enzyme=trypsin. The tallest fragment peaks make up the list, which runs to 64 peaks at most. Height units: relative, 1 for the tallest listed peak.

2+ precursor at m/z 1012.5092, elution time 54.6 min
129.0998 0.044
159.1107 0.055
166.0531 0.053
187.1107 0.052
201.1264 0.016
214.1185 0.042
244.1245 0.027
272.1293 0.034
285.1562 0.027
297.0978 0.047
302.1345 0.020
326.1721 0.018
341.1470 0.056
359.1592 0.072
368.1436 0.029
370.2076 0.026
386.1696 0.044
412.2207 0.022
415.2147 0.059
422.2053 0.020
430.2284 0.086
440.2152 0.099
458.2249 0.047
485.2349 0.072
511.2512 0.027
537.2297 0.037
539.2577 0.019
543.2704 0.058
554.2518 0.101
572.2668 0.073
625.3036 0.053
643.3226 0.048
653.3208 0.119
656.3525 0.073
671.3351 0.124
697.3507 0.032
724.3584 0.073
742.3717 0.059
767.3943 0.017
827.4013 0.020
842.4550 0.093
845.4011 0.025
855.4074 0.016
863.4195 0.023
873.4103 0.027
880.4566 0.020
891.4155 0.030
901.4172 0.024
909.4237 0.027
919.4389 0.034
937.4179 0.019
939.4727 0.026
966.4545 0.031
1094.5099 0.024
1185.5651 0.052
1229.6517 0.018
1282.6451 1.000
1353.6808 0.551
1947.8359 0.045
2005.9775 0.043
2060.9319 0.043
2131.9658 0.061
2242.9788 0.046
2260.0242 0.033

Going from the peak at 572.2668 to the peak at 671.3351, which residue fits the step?
Gap of 99.0683 observed, consistent with residue mass 99.0684 for valine (V).

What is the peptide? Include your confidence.
SVDGVNVAPEVDSVLQHMK (0.99)

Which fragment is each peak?
y11 (1282.6451) | y12 (1353.6808) | b7 (671.3351) | b7-H2O (653.3208) | b6-H2O (554.2518) | b5-H2O (440.2152) | y7 (842.4550) | a5 (430.2284) | y5 (656.3525) | b8-H2O (724.3584) | b6 (572.2668) | b4 (359.1592) | b8 (742.3717) | y3 (415.2147) | y4 (543.2704) | b4-H2O (341.1470) | a2 (159.1107) | b5 (458.2249) | DGVN internal (386.1696) | VN internal (214.1185) | NVA internal (285.1562) | GVNV internal (370.2076) | b3 (302.1345) | PEV internal (326.1721)

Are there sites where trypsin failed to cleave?
The peptide contains none.

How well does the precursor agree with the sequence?
The calculated m/z is 1012.5095, so the error is -0.3 ppm.

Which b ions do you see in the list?
b3, b4, b5, b6, b7 and b8.

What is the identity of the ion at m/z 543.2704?
m/z 543.2704 corresponds to y4, i.e. the last 4 residues (QHMK), charge 1+.